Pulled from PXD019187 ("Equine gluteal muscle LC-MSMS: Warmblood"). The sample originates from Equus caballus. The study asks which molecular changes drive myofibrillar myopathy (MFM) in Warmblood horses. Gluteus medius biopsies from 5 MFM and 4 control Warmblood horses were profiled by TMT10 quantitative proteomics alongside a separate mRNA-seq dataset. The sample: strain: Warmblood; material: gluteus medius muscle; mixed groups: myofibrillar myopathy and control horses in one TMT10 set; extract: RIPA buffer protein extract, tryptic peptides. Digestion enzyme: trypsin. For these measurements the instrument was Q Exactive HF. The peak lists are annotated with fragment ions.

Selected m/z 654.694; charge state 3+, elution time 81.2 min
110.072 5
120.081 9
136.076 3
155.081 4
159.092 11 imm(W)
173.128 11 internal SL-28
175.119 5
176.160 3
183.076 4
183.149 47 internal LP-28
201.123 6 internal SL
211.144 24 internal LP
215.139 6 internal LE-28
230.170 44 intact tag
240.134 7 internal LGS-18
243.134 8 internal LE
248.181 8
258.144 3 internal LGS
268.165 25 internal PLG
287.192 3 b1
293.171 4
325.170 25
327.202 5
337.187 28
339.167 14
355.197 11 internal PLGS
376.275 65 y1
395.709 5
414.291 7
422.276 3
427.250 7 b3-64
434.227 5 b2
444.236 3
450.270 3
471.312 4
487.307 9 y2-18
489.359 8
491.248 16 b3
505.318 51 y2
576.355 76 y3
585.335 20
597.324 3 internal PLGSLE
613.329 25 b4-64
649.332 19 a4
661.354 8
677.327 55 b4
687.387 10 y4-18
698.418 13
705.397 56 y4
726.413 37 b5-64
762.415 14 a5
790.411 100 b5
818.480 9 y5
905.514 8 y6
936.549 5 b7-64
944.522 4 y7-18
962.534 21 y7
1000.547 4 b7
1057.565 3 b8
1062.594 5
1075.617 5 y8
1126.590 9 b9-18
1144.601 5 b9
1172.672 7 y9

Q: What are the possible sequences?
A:
1) (tmt)-GM(ox)GWLPLGSLEAEK(tmt) | 99%